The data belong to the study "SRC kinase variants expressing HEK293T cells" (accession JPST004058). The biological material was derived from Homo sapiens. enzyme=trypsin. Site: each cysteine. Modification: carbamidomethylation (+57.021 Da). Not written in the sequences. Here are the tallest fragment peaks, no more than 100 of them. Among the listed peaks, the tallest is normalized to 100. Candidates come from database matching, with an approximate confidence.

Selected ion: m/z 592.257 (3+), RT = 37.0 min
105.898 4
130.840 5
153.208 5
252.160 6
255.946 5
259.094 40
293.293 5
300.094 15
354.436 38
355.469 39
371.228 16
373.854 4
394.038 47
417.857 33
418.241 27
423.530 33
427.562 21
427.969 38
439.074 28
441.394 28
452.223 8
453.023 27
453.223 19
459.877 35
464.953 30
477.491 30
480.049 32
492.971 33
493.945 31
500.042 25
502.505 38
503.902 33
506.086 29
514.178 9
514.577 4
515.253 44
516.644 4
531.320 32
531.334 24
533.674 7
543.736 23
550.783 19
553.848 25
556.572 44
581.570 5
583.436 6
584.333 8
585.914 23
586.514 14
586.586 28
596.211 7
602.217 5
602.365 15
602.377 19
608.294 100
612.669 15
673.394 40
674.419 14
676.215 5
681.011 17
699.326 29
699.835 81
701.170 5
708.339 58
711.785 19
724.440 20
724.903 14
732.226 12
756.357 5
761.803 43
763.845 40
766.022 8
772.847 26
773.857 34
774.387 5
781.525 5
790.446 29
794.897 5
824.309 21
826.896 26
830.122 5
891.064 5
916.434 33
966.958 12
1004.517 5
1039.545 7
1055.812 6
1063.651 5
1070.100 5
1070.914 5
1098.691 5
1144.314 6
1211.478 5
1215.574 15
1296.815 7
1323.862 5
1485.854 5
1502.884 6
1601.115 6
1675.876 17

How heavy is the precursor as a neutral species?
A neutral mass of 1773.749 Da follows from (m/z − 1.00728) × 3.

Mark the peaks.
608.294 y(10)++; 708.339 y(12)++; 515.253 y(8)++; 763.845 y(13)-H2O++; 673.394 y(6); 916.434 y(7); 531.320 y(4); 699.326 y(12)-H2O++; 586.586 p-NH3+++; 418.241 y(3); 772.847 y(13)++; 550.783 y(9)++; 1215.574 y(10); 602.365 y(5)

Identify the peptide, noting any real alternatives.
{"DDEEADAIY[Phospho]AALDKR": "almost certain, 99%"}

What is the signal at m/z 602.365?
That's y(5) at m/z 602.365, in other words the last 5 residues (ALDKR), charge 1+.

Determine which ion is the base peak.
You are looking at y(10)++ at m/z 608.294, which corresponds to the last 10 residues (DAIYAALDKR), charge 2+.

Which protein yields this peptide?
Pre-mRNA-processing factor 6 (PRPF6, O94906), residues 97 to 111.